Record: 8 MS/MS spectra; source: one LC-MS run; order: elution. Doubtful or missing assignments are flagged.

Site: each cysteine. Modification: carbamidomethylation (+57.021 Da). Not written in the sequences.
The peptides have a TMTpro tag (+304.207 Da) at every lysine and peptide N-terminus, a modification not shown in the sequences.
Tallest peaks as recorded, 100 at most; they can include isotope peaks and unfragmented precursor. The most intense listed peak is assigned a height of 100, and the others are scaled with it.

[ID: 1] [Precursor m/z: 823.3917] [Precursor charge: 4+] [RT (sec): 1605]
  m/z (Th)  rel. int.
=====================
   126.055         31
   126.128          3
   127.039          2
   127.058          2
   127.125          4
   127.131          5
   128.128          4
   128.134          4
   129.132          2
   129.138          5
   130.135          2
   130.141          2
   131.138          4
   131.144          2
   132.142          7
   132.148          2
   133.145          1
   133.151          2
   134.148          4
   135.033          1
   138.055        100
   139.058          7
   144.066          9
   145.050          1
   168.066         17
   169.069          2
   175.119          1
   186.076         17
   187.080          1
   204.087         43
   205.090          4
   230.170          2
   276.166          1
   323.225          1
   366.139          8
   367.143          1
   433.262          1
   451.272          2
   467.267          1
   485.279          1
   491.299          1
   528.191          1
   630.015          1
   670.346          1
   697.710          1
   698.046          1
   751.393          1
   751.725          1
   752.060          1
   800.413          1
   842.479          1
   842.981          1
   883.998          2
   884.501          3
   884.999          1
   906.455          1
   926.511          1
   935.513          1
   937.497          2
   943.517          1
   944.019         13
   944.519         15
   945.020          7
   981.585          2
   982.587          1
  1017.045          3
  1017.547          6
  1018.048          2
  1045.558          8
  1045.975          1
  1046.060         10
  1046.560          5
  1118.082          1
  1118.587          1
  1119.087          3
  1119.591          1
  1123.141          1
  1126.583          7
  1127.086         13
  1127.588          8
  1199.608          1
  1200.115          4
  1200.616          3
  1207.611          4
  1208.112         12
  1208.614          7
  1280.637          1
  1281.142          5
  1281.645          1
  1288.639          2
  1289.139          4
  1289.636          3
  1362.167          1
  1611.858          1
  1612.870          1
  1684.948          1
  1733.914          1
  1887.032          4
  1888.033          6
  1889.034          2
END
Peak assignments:
m/z 126.128: reporter ion
m/z 127.125: reporter ion
m/z 127.131: reporter ion
m/z 128.128: reporter ion
m/z 128.134: reporter ion
m/z 129.132: reporter ion
m/z 129.138: reporter ion
m/z 130.135: reporter ion
m/z 130.141: reporter ion
m/z 131.138: reporter ion
m/z 131.144: reporter ion
m/z 132.142: reporter ion
m/z 132.148: reporter ion
m/z 133.145: reporter ion
m/z 133.151: reporter ion
m/z 134.148: reporter ion
m/z 138.055: HexNAc fragment
m/z 139.058: HexNAc fragment isotope
m/z 144.066: HexNAc fragment
m/z 168.066: HexNAc-2H2O
m/z 169.069: HexNAc-2H2O isotope
m/z 175.119: y1
m/z 186.076: HexNAc-H2O
m/z 187.080: HexNAc-H2O isotope
m/z 204.087: HexNAc
m/z 205.090: HexNAc isotope
m/z 366.139: HexHexNAc
m/z 367.143: HexHexNAc isotope
m/z 751.393: Y3+++
m/z 751.725: Y3+++ isotope
m/z 752.060: Y3+++ 2nd isotope
m/z 842.479: Y0++
m/z 842.981: Y0++ isotope
m/z 944.019: Y1++
m/z 944.519: Y1++ isotope
m/z 945.020: Y1++ 2nd isotope
m/z 981.585: b3
m/z 982.587: b3 isotope
m/z 1017.045: Y1+Fuc++
m/z 1017.547: Y1+Fuc++ isotope
m/z 1018.048: Y1+Fuc++ 2nd isotope
m/z 1045.558: Y2++
m/z 1046.060: Y2++ isotope
m/z 1046.560: Y2++ 2nd isotope
m/z 1118.587: Y2+Fuc++
m/z 1119.087: Y2+Fuc++ isotope
m/z 1119.591: Y2+Fuc++ 2nd isotope
m/z 1126.583: Y3++
m/z 1127.086: Y3++ isotope
m/z 1127.588: Y3++ 2nd isotope
m/z 1207.611: Y4++
m/z 1208.112: Y4++ isotope
m/z 1208.614: Y4++ 2nd isotope
m/z 1288.639: Y5++
m/z 1289.139: Y5++ isotope
m/z 1289.636: Y5++ 2nd isotope
m/z 1887.032: Y1
m/z 1888.033: Y1 isotope
m/z 1889.034: Y1 2nd isotope
Rank 1: KEDALN[+1606.5867]ETR
ID confidence: 90%
Close rivals: none
Calculated monoisotopic mass: 3289.5315 Da | Intensity explained: 83% | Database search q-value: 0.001 | Protein match: Clusterin (CLU, P10909) | Position in protein: 81-89

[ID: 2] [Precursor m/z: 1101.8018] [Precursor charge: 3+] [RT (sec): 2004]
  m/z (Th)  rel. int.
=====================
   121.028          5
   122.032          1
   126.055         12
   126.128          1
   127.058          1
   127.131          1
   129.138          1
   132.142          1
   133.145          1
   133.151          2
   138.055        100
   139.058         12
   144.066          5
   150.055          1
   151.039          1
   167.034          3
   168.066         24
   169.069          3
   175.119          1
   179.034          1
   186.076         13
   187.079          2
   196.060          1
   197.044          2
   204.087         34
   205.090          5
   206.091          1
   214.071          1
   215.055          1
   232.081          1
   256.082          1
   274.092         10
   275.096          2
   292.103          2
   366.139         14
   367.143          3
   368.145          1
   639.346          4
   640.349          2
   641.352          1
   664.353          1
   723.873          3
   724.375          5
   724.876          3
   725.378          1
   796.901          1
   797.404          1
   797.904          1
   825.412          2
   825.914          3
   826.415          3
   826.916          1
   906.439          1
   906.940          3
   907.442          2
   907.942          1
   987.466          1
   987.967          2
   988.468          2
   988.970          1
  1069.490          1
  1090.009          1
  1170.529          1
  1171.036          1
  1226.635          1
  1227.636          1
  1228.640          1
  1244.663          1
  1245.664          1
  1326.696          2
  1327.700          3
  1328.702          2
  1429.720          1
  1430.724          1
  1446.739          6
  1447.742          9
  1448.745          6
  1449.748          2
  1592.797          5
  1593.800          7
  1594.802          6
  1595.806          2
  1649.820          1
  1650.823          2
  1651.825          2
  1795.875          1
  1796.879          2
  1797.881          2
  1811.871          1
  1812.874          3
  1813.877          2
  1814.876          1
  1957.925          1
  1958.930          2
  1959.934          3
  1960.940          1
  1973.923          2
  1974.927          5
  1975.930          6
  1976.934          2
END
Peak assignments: none made
Rank 1: no confident match

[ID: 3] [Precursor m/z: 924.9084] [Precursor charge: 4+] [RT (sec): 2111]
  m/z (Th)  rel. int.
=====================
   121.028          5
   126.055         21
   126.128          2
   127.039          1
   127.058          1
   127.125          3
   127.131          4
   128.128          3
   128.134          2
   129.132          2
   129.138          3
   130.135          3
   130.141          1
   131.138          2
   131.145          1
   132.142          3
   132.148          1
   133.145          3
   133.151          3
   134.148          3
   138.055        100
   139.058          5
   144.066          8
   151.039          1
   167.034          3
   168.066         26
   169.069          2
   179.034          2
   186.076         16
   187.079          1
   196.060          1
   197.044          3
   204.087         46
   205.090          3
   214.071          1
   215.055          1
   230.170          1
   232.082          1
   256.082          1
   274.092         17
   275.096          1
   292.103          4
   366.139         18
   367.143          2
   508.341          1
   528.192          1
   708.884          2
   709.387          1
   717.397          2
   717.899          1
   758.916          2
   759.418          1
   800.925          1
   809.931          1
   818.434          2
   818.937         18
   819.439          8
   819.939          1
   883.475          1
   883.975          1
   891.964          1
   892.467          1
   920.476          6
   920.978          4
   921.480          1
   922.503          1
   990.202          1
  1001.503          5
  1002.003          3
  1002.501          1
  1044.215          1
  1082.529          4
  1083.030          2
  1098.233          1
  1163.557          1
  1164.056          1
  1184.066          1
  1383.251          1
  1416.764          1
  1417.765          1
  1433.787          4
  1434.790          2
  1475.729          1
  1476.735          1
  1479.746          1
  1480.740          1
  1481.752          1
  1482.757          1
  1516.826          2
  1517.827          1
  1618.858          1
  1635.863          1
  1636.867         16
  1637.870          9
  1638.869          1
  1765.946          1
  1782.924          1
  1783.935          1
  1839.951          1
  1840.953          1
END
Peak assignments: none made
Rank 1: none found

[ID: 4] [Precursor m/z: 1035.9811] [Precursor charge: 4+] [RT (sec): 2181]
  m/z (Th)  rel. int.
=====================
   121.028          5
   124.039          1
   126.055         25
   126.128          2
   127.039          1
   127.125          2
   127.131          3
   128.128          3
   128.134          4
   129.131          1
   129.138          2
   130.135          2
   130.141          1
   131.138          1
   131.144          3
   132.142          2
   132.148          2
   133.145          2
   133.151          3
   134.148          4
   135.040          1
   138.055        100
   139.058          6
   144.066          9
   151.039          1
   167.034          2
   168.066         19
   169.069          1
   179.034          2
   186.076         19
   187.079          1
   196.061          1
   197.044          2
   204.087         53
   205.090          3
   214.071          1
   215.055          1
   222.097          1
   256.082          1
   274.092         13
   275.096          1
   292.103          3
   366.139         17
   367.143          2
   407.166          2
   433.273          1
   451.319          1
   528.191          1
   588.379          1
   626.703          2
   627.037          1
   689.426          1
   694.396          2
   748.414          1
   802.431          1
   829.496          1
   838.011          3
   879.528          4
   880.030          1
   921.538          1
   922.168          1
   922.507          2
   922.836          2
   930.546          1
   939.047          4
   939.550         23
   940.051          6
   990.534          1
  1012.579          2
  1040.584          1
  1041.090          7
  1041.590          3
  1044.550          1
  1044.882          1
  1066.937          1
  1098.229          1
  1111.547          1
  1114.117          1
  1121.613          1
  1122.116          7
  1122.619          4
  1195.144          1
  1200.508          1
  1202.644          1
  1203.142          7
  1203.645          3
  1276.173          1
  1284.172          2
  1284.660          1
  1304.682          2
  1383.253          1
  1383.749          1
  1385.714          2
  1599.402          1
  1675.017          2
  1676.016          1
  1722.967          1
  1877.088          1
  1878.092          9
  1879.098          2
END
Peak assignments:
m/z 126.128: reporter ion
m/z 127.125: reporter ion
m/z 127.131: reporter ion
m/z 128.128: reporter ion
m/z 128.134: reporter ion
m/z 129.131: reporter ion
m/z 129.138: reporter ion
m/z 130.135: reporter ion
m/z 130.141: reporter ion
m/z 131.138: reporter ion
m/z 131.144: reporter ion
m/z 132.142: reporter ion
m/z 132.148: reporter ion
m/z 133.145: reporter ion
m/z 133.151: reporter ion
m/z 134.148: reporter ion
m/z 138.055: HexNAc fragment
m/z 139.058: HexNAc fragment isotope
m/z 144.066: HexNAc fragment
m/z 168.066: HexNAc-2H2O
m/z 169.069: HexNAc-2H2O isotope
m/z 186.076: HexNAc-H2O
m/z 187.079: HexNAc-H2O isotope
m/z 204.087: HexNAc
m/z 205.090: HexNAc isotope
m/z 274.092: NeuAc-H2O
m/z 275.096: NeuAc-H2O isotope
m/z 292.103: NeuAc
m/z 366.139: HexHexNAc
m/z 367.143: HexHexNAc isotope
m/z 433.273: b1
m/z 451.319: y1
m/z 528.191: Hex2HexNAc
m/z 626.703: Y1+++
m/z 627.037: Y1+++ isotope
m/z 689.426: y3
m/z 694.396: Y2+++
m/z 838.011: Y0++
m/z 939.550: Y1++
m/z 940.051: Y1++ isotope
m/z 1012.579: y6-H2O
m/z 1041.090: Y2++
m/z 1041.590: Y2++ isotope
m/z 1122.116: Y3++
m/z 1122.619: Y3++ isotope
m/z 1203.142: Y4++
m/z 1203.645: Y4++ isotope
m/z 1284.172: Y5++
m/z 1675.017: Y0
m/z 1676.016: Y0 isotope
m/z 1878.092: Y1
m/z 1879.098: Y1 isotope
Rank 1: QVIQN[+2465.8937]VTHK
ID confidence: 90%
Close rivals: none
Calculated monoisotopic mass: 4139.9011 Da | Intensity explained: 81% | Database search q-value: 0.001 | Protein match: Target of Nesh-SH3 (ABI3BP, Q7Z7G0) | Position in protein: 248-256

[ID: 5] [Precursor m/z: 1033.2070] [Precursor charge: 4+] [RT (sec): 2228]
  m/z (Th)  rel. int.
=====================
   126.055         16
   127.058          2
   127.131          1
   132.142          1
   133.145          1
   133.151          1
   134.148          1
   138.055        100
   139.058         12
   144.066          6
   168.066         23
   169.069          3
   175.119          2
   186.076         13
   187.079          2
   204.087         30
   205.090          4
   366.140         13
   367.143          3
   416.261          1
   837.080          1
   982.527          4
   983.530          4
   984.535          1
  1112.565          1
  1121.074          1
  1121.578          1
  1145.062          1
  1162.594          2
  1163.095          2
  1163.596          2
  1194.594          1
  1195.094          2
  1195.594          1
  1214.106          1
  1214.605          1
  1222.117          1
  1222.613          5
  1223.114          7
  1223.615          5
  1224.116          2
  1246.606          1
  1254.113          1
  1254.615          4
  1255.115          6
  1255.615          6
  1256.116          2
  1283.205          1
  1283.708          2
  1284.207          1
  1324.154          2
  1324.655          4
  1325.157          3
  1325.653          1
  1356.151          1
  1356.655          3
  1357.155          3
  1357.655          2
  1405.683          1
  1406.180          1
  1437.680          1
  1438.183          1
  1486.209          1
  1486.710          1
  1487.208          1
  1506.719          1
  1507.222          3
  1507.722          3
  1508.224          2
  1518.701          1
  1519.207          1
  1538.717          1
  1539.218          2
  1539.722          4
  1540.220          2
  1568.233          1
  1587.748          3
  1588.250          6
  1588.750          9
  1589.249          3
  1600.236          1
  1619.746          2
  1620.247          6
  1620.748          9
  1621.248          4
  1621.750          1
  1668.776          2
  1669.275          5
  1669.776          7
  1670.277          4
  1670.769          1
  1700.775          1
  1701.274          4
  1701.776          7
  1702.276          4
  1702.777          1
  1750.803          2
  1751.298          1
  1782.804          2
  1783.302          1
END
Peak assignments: none made
Rank 1: no confident match

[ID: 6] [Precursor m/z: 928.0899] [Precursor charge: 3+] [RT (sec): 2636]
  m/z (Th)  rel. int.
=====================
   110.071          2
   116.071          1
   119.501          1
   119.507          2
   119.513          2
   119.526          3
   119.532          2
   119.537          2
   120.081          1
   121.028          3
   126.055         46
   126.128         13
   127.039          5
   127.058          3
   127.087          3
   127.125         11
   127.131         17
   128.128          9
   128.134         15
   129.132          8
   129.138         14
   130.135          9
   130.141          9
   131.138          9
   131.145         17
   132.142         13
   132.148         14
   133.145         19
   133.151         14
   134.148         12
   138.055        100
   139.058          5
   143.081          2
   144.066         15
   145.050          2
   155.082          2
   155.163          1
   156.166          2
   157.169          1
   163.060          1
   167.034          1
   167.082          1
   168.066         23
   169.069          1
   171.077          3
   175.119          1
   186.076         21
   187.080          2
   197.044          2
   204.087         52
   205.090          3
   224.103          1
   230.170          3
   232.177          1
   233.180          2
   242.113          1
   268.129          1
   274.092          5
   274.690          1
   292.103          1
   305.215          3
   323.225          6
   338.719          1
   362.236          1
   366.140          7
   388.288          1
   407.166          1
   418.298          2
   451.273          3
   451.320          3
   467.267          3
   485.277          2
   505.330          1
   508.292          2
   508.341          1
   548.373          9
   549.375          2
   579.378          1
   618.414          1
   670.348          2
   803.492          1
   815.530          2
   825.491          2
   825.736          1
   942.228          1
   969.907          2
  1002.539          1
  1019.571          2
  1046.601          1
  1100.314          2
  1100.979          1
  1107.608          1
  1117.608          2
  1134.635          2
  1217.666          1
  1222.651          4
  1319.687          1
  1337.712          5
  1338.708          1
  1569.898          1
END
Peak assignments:
m/z 116.071: y1
m/z 126.128: reporter ion
m/z 127.125: reporter ion
m/z 127.131: reporter ion
m/z 128.128: reporter ion
m/z 128.134: reporter ion
m/z 129.132: reporter ion
m/z 129.138: reporter ion
m/z 130.135: reporter ion
m/z 130.141: reporter ion
m/z 131.138: reporter ion
m/z 131.145: reporter ion
m/z 132.142: reporter ion
m/z 132.148: reporter ion
m/z 133.145: reporter ion
m/z 133.151: reporter ion
m/z 134.148: reporter ion
m/z 138.055: HexNAc fragment
m/z 139.058: HexNAc fragment isotope
m/z 144.066: HexNAc fragment
m/z 168.066: HexNAc-2H2O
m/z 169.069: HexNAc-2H2O isotope
m/z 186.076: HexNAc-H2O
m/z 187.080: HexNAc-H2O isotope
m/z 204.087: HexNAc
m/z 205.090: HexNAc isotope
m/z 305.215: whole tag
m/z 366.140: HexHexNAc
m/z 505.330: b2
m/z 618.414: b3
m/z 803.492: b5
m/z 1002.539: b7-NH3
m/z 1019.571: b7
m/z 1134.635: Y0
m/z 1337.712: Y1
m/z 1338.708: Y1 isotope
Rank 1: SIINATDP plus an N-glycan near 1648 Da; its composition is open
ID confidence: 90%
Close rivals: none

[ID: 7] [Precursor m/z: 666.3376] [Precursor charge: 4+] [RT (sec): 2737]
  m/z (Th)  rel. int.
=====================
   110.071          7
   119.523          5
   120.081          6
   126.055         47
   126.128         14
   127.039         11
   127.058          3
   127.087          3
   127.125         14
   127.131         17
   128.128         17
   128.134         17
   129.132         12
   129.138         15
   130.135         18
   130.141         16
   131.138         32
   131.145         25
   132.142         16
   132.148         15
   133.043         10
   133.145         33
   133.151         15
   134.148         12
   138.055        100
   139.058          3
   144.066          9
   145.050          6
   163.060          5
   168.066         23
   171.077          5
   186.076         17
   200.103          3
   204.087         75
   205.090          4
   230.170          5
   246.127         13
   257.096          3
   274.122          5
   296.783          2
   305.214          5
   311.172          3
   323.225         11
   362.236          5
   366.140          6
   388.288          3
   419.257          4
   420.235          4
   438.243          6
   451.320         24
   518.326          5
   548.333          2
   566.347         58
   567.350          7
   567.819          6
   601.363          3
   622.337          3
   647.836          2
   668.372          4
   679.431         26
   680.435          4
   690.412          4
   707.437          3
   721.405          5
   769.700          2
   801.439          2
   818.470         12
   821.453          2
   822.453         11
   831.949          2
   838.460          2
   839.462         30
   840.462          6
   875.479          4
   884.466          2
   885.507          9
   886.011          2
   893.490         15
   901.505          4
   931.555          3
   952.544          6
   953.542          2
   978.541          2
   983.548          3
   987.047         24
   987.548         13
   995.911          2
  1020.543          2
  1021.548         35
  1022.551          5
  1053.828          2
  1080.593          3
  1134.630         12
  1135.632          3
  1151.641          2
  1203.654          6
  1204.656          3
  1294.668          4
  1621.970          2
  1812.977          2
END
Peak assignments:
m/z 126.128: reporter ion
m/z 127.125: reporter ion
m/z 127.131: reporter ion
m/z 128.128: reporter ion
m/z 128.134: reporter ion
m/z 129.132: reporter ion
m/z 129.138: reporter ion
m/z 130.135: reporter ion
m/z 130.141: reporter ion
m/z 131.138: reporter ion
m/z 131.145: reporter ion
m/z 132.142: reporter ion
m/z 132.148: reporter ion
m/z 133.043: imm(C(cam))
m/z 133.145: reporter ion
m/z 133.151: reporter ion
m/z 134.148: reporter ion
m/z 138.055: HexNAc fragment
m/z 139.058: HexNAc fragment isotope
m/z 144.066: HexNAc fragment
m/z 168.066: HexNAc-2H2O
m/z 186.076: HexNAc-H2O
m/z 200.103: int. AQ
m/z 204.087: HexNAc
m/z 205.090: HexNAc isotope
m/z 246.127: int. IC-CO
m/z 274.122: int. IC
m/z 305.214: whole tag
m/z 366.140: HexHexNAc
m/z 419.257: b1
m/z 420.235: y4++
m/z 451.320: y1
m/z 518.326: b2
m/z 548.333: y2-H2O
m/z 566.347: y2
m/z 567.350: y2 isotope
m/z 601.363: b3-H2O
m/z 679.431: y3
m/z 680.435: y3 isotope
m/z 690.412: b4
m/z 801.439: b5-NH3
m/z 818.470: b5
m/z 821.453: y4-H2O
m/z 839.462: y4
m/z 840.462: y4 isotope
m/z 885.507: Y0++
m/z 886.011: Y0++ isotope
m/z 931.555: b6
m/z 952.544: y5
m/z 953.542: y5 isotope
m/z 987.047: Y1++
m/z 987.548: Y1++ isotope
m/z 1151.641: y7
Rank 1: N[+892.3172]VTAQICIDK
ID confidence: 90%
Close rivals: none
Calculated monoisotopic mass: 2661.3175 Da | Intensity explained: 74% | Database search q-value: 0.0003 | Protein match: Collagen alpha-1(VI) chain (COL6A1, P12109) | Position in protein: 804-813

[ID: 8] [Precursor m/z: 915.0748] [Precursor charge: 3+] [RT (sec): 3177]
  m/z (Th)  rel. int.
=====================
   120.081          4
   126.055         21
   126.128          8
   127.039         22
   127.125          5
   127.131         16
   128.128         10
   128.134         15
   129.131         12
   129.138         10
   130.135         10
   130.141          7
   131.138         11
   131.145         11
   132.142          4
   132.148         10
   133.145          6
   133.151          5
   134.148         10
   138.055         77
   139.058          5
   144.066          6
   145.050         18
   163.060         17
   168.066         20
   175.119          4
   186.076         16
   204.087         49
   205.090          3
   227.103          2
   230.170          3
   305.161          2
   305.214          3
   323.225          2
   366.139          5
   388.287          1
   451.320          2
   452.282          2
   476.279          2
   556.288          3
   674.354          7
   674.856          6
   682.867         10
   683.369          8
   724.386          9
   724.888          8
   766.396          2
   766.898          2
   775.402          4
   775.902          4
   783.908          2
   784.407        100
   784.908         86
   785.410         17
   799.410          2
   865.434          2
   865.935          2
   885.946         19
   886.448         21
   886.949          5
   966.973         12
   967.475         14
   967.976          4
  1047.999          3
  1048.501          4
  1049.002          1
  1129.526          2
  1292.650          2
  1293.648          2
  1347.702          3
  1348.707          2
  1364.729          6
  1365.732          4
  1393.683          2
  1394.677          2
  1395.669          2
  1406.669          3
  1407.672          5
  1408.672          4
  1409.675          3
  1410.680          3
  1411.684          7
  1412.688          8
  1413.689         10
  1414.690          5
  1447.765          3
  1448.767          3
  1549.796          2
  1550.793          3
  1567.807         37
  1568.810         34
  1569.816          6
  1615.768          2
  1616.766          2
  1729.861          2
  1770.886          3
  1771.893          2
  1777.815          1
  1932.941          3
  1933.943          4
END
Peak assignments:
m/z 120.081: imm(F)
m/z 126.128: reporter ion
m/z 127.125: reporter ion
m/z 127.131: reporter ion
m/z 128.128: reporter ion
m/z 128.134: reporter ion
m/z 129.131: reporter ion
m/z 129.138: reporter ion
m/z 130.135: reporter ion
m/z 130.141: reporter ion
m/z 131.138: reporter ion
m/z 131.145: reporter ion
m/z 132.142: reporter ion
m/z 132.148: reporter ion
m/z 133.145: reporter ion
m/z 133.151: reporter ion
m/z 134.148: reporter ion
m/z 138.055: HexNAc fragment
m/z 139.058: HexNAc fragment isotope
m/z 144.066: HexNAc fragment
m/z 168.066: HexNAc-2H2O
m/z 175.119: y1
m/z 186.076: HexNAc-H2O
m/z 204.087: HexNAc
m/z 205.090: HexNAc isotope
m/z 305.161: y2-NH3
m/z 305.214: whole tag
m/z 366.139: HexHexNAc
m/z 452.282: b1
m/z 556.288: y4
m/z 682.867: Y0++
m/z 683.369: Y0++ isotope
m/z 724.386: y6-H2O
m/z 784.407: Y1++
m/z 784.908: Y1++ isotope
m/z 785.410: Y1++ 2nd isotope
m/z 799.410: y7
m/z 885.946: Y2++
m/z 886.448: Y2++ isotope
m/z 886.949: Y2++ 2nd isotope
m/z 966.973: Y3++
m/z 967.475: Y3++ isotope
m/z 967.976: Y3++ 2nd isotope
m/z 1047.999: Y4++
m/z 1048.501: Y4++ isotope
m/z 1049.002: Y4++ 2nd isotope
m/z 1364.729: Y0
m/z 1365.732: Y0 isotope
m/z 1567.807: Y1
m/z 1568.810: Y1 isotope
m/z 1569.816: Y1 2nd isotope
m/z 1770.886: Y2
m/z 1771.893: Y2 isotope
m/z 1932.941: Y3
m/z 1933.943: Y3 isotope
Rank 1: FN[+1378.4757]GSVSFFR
ID confidence: 90%
Close rivals: none
Calculated monoisotopic mass: 2742.1966 Da | Intensity explained: 78% | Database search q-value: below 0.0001 | Protein match: Microfibril-associated glycoprotein 4 (MFAP4, P55083) | Position in protein: 86-94

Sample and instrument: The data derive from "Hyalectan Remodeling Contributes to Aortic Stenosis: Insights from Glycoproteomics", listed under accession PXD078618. Taxonomy: Homo sapiens. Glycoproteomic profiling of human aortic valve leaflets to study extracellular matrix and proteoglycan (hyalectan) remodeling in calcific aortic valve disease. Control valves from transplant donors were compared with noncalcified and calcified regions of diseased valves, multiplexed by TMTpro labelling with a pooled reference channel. Guanidine HCl extracts of valve leaflets; reduction, alkylation, trypsin/LysC digestion, C18 cleanup, TMTpro 16plex labelling, HILIC-Z glycopeptide enrichment into 16 fractions; nanoLC C18 on Orbitrap Ascend with HCD-alt-EThcD. Cleaved with trypsin. Data were collected with HCD fragmentation on Orbitrap Ascend.